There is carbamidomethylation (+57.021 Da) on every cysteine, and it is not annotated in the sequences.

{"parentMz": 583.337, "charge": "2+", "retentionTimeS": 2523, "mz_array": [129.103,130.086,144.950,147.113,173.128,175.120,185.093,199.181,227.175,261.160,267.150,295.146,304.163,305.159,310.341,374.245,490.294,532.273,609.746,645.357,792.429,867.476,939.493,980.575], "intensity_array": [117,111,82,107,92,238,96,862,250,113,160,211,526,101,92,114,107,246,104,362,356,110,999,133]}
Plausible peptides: {"LIFFIIDER": "secure"}
Chemical formula: C57H88N12O14; Explained intensity: 78%; Bond coverage: 6 of 8; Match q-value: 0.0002; Neutral mass: 1164.659 Da
Peak labels: y1 = 175.120; a2 = 199.181; b2 = 227.175; int(IF) = 261.160; int(FF-CO) = 267.150; int(FF) = 295.146; y2 = 304.163; b3 = 374.245; y4 = 532.273; y5 = 645.357; y6 = 792.429; y7 = 939.493

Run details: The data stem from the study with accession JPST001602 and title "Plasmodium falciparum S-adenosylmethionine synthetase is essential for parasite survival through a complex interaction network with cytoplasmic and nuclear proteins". Sample conditions: organism: Plasmodium falciparum; strain: NF54; extract: streptavidin pull-down of biotinylated proteins; method: nanoLC-MS/MS Orbitrap Exploris 480 DDA positive mode. Digestion was done with trypsin. The method of fragmentation was HCD.